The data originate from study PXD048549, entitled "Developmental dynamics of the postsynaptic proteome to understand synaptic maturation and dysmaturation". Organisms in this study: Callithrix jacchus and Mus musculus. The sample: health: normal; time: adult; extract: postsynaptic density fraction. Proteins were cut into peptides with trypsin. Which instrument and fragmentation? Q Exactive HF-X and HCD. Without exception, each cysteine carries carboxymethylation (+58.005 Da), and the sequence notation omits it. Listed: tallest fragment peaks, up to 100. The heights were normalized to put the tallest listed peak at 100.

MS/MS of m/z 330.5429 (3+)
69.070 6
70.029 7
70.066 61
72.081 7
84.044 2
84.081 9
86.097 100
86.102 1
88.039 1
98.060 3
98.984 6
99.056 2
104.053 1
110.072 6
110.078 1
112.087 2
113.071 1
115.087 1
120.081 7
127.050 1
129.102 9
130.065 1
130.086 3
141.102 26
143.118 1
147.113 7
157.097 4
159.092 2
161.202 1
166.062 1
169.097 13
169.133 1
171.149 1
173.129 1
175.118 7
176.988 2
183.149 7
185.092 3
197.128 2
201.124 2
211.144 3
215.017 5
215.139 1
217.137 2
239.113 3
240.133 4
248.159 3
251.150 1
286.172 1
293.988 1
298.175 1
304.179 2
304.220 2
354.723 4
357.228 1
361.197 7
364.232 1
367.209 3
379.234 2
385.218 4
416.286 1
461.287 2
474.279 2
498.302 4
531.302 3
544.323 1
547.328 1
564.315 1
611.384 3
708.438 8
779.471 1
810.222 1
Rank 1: IPAPLIHTK (confidence 99%)
PTMs: none
Elemental formula: C47H80N12O11
Precursor error: -0.1 ppm
Matched intensity: 70%
Backbone bonds with an ion: 7 of 8
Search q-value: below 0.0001
Organism: Callithrix jacchus
Neutral mass: 988.607 Da
Order taken from the database: I1-P2
Interpreted peaks:
imm P	70.07
imm K-NH3	84.08
imm L/I	86.10
imm H	110.07
y1-H2O	129.10
y1-NH3	130.09
PA-CO internal	141.10
y1	147.11
PA internal	169.10
a2	183.15
b2	211.14
HT internal	239.11
y2	248.16
IH internal	251.15
y6^2	354.72
LIH internal	364.23
y3-H2O	367.21
b4	379.23
y3	385.22
PLIH internal	461.29
y4	498.30
y5	611.38
y6	708.44
y7	779.47